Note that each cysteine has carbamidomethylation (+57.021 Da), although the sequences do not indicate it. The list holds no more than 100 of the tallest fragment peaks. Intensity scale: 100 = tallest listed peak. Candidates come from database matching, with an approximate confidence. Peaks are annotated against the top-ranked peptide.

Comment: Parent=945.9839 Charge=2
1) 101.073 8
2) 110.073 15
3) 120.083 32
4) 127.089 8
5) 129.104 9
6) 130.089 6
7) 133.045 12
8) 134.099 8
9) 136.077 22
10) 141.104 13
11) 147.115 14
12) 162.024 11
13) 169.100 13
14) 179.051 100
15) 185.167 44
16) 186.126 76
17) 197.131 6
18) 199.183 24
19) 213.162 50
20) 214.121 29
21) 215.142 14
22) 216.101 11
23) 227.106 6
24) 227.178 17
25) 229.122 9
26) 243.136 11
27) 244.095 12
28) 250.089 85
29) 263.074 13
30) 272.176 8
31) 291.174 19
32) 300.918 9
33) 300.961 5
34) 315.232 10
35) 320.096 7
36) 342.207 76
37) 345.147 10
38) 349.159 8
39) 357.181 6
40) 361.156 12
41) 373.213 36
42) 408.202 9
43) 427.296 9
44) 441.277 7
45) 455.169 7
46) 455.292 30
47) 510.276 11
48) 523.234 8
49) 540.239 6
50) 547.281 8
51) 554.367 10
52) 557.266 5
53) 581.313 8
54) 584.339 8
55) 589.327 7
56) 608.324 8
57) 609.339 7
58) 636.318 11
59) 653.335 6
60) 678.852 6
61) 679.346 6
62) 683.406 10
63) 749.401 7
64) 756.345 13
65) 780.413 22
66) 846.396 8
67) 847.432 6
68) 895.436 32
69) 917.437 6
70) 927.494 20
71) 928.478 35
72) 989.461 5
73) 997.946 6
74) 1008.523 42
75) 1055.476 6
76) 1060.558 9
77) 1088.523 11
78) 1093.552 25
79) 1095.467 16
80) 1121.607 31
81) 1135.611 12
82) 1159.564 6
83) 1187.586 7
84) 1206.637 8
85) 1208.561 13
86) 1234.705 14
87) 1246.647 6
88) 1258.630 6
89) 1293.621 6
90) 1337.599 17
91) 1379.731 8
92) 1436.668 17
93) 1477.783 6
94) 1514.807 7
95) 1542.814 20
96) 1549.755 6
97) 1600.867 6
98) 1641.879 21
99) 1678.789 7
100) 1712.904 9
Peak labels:
* 110.073 = imm(H)
* 120.083 = imm(F)
* 133.045 = imm(C(cam))
* 136.077 = imm(Y)
* 179.051 = y_1
* 185.167 = a_2
* 213.162 = b_2
* 215.142 = internal EI-CO
* 229.122 = internal VE
* 243.136 = internal EI
* 250.089 = y_2
* 342.207 = b_3
* 349.159 = y_3
* 427.296 = a_4
* 441.277 = internal VEIV
* 455.292 = b_4
* 554.367 = b_5
* 683.406 = b_6
* 756.345 = y_6
* 1095.467 = y_9
* 1135.611 = b_10
* 1208.561 = y_10
* 1337.599 = y_11
* 1379.731 = b_12
* 1436.668 = y_12
* 1514.807 = a_13
* 1542.814 = b_13
* 1549.755 = y_13
* 1641.879 = b_14
* 1678.789 = y_14
* 1712.904 = b_15
Leading candidate: LVEIVELSDHPFYVAC, confident
Modifications: only the fixed ones
Chemical formula: C87H131N19O26S
Mass error: +15.8 ppm
Matched intensity: 45%
Cleavages seen: 11 of 15
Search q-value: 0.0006
Measured neutral mass: 1889.953 Da
Peptide ends: one end was not made by the enzyme
Residues whose order the peaks leave open: L1-V2, S8-H10, P11-F12

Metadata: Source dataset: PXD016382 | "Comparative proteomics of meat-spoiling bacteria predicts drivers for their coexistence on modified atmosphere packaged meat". Conditions of this sample: material: bacterial cells; medium: meat simulation medium; time: exponential growth phase. Protein digestion was performed with trypsin. Instrument = Q Exactive HF-X; fragmentation = HCD.